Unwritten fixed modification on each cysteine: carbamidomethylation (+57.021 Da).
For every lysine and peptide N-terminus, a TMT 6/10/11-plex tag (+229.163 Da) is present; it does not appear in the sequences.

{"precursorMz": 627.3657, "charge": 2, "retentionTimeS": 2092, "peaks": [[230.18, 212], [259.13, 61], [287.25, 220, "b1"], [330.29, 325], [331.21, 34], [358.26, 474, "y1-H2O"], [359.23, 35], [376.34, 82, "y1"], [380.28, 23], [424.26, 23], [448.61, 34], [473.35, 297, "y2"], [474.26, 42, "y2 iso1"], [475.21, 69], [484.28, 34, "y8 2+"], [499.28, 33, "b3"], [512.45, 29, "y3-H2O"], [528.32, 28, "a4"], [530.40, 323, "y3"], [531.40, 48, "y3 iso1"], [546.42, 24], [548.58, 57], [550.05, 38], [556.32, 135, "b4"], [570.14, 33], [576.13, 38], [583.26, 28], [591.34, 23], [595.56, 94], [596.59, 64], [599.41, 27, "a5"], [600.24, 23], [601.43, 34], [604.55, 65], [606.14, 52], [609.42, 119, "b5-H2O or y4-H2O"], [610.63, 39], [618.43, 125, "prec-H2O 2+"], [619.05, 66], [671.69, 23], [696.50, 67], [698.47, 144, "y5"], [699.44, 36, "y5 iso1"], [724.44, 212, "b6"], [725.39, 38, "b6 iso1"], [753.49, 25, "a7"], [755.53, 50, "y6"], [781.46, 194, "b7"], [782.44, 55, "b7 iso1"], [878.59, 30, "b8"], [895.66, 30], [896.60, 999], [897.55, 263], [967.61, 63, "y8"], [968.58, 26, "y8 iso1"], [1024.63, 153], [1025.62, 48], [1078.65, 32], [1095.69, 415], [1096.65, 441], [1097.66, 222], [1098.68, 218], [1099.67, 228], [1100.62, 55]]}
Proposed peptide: GDPGAPGPK
Probability correct: 95%
Lower-ranked matches: n/a
Elemental formula: C50[13C]8H94N12[15N]2O16; Calculated monoisotopic mass: 1252.7181 Da; Precursor error: -1.0 ppm; Matched intensity: 38%; Backbone bonds with an ion: 6 of 8; Protein match: Collagen alpha-1(XXV) chain (Col25a1, Q99MQ5); Position in protein: 376-384; Order not fixed by the main ion series: D2-P3, A5-P6

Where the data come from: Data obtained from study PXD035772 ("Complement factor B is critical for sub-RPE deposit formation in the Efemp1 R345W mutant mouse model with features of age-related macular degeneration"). The origin of the sample is Mus musculus. The enzyme used for digestion was trypsin. Instrument: Orbitrap Fusion Lumos; fragmentation: CID. Low-resolution MS/MS; allow 0.5 m/z on fragment masses.